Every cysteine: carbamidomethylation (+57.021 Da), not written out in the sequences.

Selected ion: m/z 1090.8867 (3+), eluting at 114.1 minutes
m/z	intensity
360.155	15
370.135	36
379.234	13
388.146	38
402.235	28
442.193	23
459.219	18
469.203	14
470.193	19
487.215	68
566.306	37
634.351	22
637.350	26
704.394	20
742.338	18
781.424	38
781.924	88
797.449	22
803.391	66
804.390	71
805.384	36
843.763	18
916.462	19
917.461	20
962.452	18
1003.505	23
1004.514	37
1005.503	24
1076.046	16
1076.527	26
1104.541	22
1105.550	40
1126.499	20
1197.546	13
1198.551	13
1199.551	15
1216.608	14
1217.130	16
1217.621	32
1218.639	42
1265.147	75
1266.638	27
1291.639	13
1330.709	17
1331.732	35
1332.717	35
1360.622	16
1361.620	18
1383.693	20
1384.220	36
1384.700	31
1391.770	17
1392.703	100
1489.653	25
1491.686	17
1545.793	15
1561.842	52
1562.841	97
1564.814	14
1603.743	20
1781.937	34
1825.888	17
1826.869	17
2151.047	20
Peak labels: {"y7": 797.449, "y15": 1825.888, "y18": 2151.047, "y18^2": 1076.046, "y21^2": 1216.608, "y22^2": 1265.147, "y25^2": 1392.703, "b4": 388.146, "b5": 487.215, "b8": 742.338, "b13": 1217.621, "b14": 1330.709, "y16-NH3^2": 962.452, "y25-H2O^2": 1383.693, "y25-NH3^2": 1384.220, "b4-H2O": 370.135, "b5-H2O": 469.203, "b5-NH3": 470.193, "a5": 459.219, "internal PPLA": 379.234}
Top candidate: DGTNVPGTPPLAPLDHYEQEVKDGFLYLGK
Match probability: 0.90
Lower-ranked matches: nothing close
PTMs: none; Chemical formula: C149H224N36O47; Error: +4.2 ppm; Matched intensity: 32%; Bond coverage: 9 of 29; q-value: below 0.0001; From protein: Menaquinol:cytochrome c oxidoreductase (Iron-sulfur subunit) (BATR1942_09150, A0ABM5LY30); Protein positions: 131-160; Neutral mass: 3269.638 Da

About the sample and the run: Derived from Bacillus atrophaeus ATCC 9372. Experimental condition: strain: ATCC 9372; material: spores; extract: SDS-PAGE single band, trypsin digest. Protease: trypsin. The mass spectrometer was Q Exactive HF.